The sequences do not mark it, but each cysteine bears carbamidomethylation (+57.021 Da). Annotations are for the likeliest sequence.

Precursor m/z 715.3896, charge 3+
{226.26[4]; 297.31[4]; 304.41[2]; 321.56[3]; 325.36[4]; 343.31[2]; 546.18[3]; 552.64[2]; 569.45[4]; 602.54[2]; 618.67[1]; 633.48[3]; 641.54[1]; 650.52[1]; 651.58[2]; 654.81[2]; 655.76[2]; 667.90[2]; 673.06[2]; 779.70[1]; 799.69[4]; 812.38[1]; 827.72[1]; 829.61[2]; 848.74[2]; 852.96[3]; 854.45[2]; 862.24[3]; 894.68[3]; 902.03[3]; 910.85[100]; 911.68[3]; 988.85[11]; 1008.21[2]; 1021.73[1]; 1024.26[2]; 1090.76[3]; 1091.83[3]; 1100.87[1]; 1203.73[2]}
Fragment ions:
- 910.85: y17 2+
- 988.85: y19 2+
- 297.31: a4
- 799.69: y7
- 226.26: b3
- 325.36: b4
- 546.18: y15 3+
- 862.24: y16 2+
ID: PAGVPSRPPNAPGFPVQISQK [good, 90%]
Modifications: none; Calculated mass: 2143.1538 Da; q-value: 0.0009; From protein: LD23647p (Dmel\CG5787, Q9VK59); Protein positions: 631-651; Order not shown by the fragments: P1-A2, R7-F14, P15-K21

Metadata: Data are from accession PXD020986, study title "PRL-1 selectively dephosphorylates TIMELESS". In terms of species, the sample is from Drosophila melanogaster. Sample conditions: strain: S2; material: cells, immunoprecipitated gel band. Proteins were proteolysed with trypsin. Fragment spectra were generated by CID and measured on LTQ Orbitrap Elite. Expect fragment mass errors of up to 0.5 m/z.